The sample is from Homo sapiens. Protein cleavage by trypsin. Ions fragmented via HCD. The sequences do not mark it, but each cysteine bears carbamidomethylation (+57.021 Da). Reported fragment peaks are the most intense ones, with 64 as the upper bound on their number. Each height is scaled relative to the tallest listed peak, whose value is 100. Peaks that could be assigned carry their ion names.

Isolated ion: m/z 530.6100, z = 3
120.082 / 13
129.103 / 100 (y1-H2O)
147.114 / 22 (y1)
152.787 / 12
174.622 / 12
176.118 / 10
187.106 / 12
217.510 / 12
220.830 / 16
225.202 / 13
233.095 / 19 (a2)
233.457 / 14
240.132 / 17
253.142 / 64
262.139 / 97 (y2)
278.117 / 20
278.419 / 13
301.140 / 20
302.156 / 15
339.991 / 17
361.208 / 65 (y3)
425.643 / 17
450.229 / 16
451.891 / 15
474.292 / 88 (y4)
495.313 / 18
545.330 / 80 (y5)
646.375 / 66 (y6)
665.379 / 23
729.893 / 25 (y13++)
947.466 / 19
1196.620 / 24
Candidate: MEKLVDNNTALVDK
Assignment confidence: 99%
Runners-up: none close
PTMs: none
Formula: C67H116N18O24S
Calculated monoisotopic mass: 1588.8131 Da
Protein's organism: Homo sapiens
Precursor neutral mass: 1588.808 Da
Residues whose order the peaks leave open: E2-N8